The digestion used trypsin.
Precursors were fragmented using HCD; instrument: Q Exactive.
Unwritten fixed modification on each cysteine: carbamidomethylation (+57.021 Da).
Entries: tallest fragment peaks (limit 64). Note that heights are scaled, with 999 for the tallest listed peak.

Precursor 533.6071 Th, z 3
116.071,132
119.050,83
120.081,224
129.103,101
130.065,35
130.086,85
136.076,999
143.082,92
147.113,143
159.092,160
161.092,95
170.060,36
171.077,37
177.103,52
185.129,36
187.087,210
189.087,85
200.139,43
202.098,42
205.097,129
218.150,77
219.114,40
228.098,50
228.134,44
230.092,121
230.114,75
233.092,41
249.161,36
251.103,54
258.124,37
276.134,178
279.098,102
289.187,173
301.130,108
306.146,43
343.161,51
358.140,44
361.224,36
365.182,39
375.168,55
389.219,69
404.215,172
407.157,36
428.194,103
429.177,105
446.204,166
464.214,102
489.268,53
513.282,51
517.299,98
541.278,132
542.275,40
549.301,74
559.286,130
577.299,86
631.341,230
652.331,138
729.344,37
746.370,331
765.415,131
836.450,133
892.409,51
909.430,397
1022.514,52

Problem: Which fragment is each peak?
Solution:
y1 +K 147.113
y2 +A 218.150
y3 +A 289.187
y4 +D 404.215
y5 +L 517.299
y6 +N 631.341
y7 +D 746.370
y8 +Y 909.430
y9 +I 1022.514
b2 +ST 189.087
b5 +GFA 464.214
b6 +L 577.299
y1-H2O 129.103
y1-NH3 130.086
y2-H2O 200.139
y7-NH3 729.344
y8-NH3 892.409
b2-H2O 171.077
b3-H2O 228.098
b4-H2O 375.168
b5-H2O 446.204
b6-H2O 559.286
a2 161.092
a6 549.301
int(AA) 143.082
int(GF-CO) 177.103
int(AL) 185.129
int(GF) 205.097
int(FA) 219.114
int(NL) 228.134
int(YD-CO) 251.103
int(GFA) 276.134
int(YD) 279.098
int(TGF) 306.146
int(DNL) 343.161
int(GFAL) 389.219
Imm-F 120.081
Imm-Y 136.076

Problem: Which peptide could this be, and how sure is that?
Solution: STGFALIYDNLDAAK [99%]

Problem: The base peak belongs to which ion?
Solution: Ion: Imm-Y. m/z: 136.076. Corresponds to the immonium ion of tyrosine.